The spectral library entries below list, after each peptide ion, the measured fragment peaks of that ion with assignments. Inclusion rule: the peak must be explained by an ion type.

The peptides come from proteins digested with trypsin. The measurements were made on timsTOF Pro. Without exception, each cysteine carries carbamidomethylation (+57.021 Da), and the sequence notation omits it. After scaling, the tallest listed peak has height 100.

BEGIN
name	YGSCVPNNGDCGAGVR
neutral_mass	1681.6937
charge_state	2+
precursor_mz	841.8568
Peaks
1116.483, 100 <y11>; 1682.699, 93 <prec>; 567.218, 39 <b5>; 539.228, 25 <a5>; 558.742, 18 <y11++>; 791.342, 14 <y8>; 1215.556, 12 <y12>; 468.151, 11 <b4>
1019.427, 10 <y10>; 549.216, 9 <b5-H2O>; 734.321, 8 <y7>; 619.305, 8 <y6>; 459.269, 4 <y5>; 498.189, 4 <internal PNNGD>; 308.123, 4 <b3>; 450.147, 3 <b4-H2O>
608.283, 3 <y12++>; 1099.446, 3 <y11-NH3>; 404.160, 3 <internal GSCV>
END
Est. probability: 0.99

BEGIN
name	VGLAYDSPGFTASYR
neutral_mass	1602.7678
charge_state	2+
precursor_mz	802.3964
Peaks
898.439, 100 <y8>; 985.471, 48 <y9>; 1100.497, 48 <y10>; 1263.562, 32 <y11>; 1334.597, 14 <y12>; 597.299, 14 <y5>; 341.215, 11 <b4>; 270.180, 11 <b3>
313.223, 9 <a4>; 619.305, 9 <b6>; 967.455, 8 <y9-H2O>; 496.245, 8 <y4>; 350.132, 8 <internal AYD>; 476.286, 7 <a5>; 706.332, 7 <b7>; 504.281, 5 <b5>
881.418, 4 <y8-NH3>; 279.095, 4 <internal YD>; 405.214, 3 <internal GLAY>; 744.370, 3 <y6>; 437.165, 3 <internal AYDS>; 632.286, 3 <y11++>; 242.147, 2 <internal GLA>
END
Est. probability: 0.90